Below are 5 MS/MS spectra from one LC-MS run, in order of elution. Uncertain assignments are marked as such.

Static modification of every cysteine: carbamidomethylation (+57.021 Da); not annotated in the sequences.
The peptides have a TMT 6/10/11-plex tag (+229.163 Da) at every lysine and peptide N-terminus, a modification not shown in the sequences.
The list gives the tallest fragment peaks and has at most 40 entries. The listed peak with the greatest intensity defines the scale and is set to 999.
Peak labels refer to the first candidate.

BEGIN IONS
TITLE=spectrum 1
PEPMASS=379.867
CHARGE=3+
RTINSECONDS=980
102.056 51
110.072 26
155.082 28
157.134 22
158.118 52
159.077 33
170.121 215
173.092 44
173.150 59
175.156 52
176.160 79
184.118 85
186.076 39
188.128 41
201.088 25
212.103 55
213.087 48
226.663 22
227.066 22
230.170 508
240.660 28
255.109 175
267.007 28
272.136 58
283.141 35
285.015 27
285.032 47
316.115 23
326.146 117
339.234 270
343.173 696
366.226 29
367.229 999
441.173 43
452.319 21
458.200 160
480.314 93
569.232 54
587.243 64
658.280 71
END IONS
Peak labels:
immonium E	102.056
immonium H	110.072
int AE-CO	173.092
b1^2	184.118
int AE	201.088
whole tag	230.170
b2^2	240.660
y2-NH3	255.109
y2	272.136
int AED	316.115
y3-NH3	326.146
a1	339.234
y3	343.173
b1	367.229
y4-NH3	441.173
a2	452.319
y4	458.200
b2	480.314
y5-H2O	569.232
y5	587.243
y6	658.280
Candidates, best first:
  HIAEDAD[-18.0106]R, probability 0.85
Monoisotopic mass: 1136.5777 Da | Intensity explained: 79% | Measured neutral mass: 1136.579 Da

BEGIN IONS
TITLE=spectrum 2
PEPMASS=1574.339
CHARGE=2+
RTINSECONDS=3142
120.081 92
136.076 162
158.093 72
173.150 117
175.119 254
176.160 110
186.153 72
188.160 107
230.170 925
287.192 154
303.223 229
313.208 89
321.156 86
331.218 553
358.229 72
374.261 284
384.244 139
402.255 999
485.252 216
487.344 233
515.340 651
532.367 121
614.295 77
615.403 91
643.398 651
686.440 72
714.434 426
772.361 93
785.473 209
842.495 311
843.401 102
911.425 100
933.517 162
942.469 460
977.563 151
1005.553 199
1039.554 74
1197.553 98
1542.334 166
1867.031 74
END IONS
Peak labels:
immonium F	120.081
immonium Y	136.076
y1-NH3	158.093
y1	175.119
whole tag	230.170
a1	303.223
y2-NH3	321.156
b1	331.218
a2	374.261
b2-H2O	384.244
b2	402.255
y3	485.252
a3	487.344
b3	515.340
y4	614.295
a4	615.403
b4	643.398
a5	686.440
b5	714.434
y6	772.361
b6	785.473
b7	842.495
y7	843.401
y8	942.469
a8	977.563
b8	1005.553
y11-CH4SO	1197.553
Candidates, best first:
  TAIQAAGYPDKVVIGM[+15.9949]DVAASEFYR via the M+1 peak, probability 0.85
  TAIQAAGYP[+15.9949]DKVVIGMDVAASEFYR via the M+1 peak, probability 0.15
The site of the modification is ambiguous.
Monoisotopic mass: 3145.6524 Da | Intensity explained: 85% | Measured neutral mass: 3146.663 Da (M+1 peak)

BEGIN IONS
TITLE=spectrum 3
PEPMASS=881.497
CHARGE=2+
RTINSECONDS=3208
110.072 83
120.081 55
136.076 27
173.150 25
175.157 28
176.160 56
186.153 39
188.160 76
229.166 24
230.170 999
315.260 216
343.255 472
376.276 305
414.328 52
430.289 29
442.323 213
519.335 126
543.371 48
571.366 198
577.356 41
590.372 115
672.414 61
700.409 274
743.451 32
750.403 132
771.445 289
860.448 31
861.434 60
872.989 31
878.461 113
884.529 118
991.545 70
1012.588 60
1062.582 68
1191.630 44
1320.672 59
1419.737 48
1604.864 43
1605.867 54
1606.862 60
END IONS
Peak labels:
whole tag	230.170
a1	315.260
b1	343.255
y1	376.276
a2	414.328
b2	442.323
y2	519.335
a3	543.371
b3	571.366
y3	590.372
a4	672.414
b4	700.409
a5	743.451
y4	750.403
b5	771.445
y5-H2O	860.448
y5-NH3	861.434
prec-NH3^2	872.989
y5	878.461
b6	884.529
y6	991.545
b7	1012.588
y7	1062.582
y8	1191.630
y9	1320.672
y10	1419.737
Candidates, best first:
  LVEEAIQCAE[+14.0157]K, probability 0.90
Monoisotopic mass: 1760.9748 Da | Intensity explained: 87% | Measured neutral mass: 1760.979 Da

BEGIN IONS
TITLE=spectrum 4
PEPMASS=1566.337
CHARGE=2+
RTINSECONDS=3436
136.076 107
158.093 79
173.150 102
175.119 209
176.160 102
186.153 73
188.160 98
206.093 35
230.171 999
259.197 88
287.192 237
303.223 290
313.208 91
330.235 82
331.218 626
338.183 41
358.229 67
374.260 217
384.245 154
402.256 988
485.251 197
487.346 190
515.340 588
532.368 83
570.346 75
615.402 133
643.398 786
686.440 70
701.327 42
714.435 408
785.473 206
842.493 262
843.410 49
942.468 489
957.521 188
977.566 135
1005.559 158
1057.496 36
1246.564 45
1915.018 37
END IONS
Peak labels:
immonium Y	136.076
y1-NH3	158.093
y1	175.119
whole tag	230.171
a1	303.223
b1	331.218
y2	338.183
a2	374.260
b2-H2O	384.245
b2	402.256
y3	485.251
a3	487.346
b3	515.340
int PDK	570.346
a4	615.402
b4	643.398
a5	686.440
y5	701.327
b5	714.435
b6	785.473
b7	842.493
y8	942.468
y15^2	957.521
a8	977.566
b8	1005.559
y9	1057.496
Candidates, best first:
  TAIQAAGYPDKVVIGMDVAASEFYR via the M+1 peak, probability 0.99
Monoisotopic mass: 3129.6575 Da | Intensity explained: 87% | Measured neutral mass: 3130.659 Da (M+1 peak)

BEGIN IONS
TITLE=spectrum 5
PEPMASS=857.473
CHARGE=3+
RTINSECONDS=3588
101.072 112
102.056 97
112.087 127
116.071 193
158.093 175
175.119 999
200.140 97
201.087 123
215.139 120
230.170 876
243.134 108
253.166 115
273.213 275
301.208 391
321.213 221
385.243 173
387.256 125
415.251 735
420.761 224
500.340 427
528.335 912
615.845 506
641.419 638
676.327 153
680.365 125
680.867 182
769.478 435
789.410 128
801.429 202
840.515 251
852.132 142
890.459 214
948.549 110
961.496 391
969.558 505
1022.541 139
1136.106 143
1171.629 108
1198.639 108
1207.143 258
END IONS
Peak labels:
immonium Q	101.072
immonium E	102.056
immonium R-NH3	112.087
y1-NH3	158.093
y1	175.119
int AE	201.087
int TL	215.139
whole tag	230.170
int EI	243.134
a1	273.213
b1	301.208
a2	387.256
b2	415.251
a3	500.340
b3	528.335
y10^2	615.845
b4	641.419
y5	676.327
y11^2	680.365
y11^2 M+1	680.867
b5	769.478
y6	789.410
y13^2	801.429
b6	840.515
y7	890.459
y8	961.496
b7	969.558
b19^2	1198.639
Candidates, best first:
  ANLLQAEIEELRATLE[+14.0157]QTER, probability 0.45
  ANLLQAEIEELRATLEQTE[+14.0157]R, probability 0.45
The site of the modification is ambiguous.
Measured neutral mass: 2569.397 Da

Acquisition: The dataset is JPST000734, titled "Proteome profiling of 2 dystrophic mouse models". Taxon: Mus musculus. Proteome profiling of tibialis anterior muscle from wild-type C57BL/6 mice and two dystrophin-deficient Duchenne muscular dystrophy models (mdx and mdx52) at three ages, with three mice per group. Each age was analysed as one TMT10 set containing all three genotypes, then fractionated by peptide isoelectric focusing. Recorded for this sample: strain: C57BL/6 background; material: tibialis anterior muscle; health: mixed: healthy and Duchenne muscular dystrophy models; time: 16 weeks of age; multiplexed genotypes: wild type, mdx, mdx52 (3 mice each); fraction: IEF fraction 51. The enzyme used for digestion was trypsin. Precursors were fragmented using HCD; instrument: Q Exactive.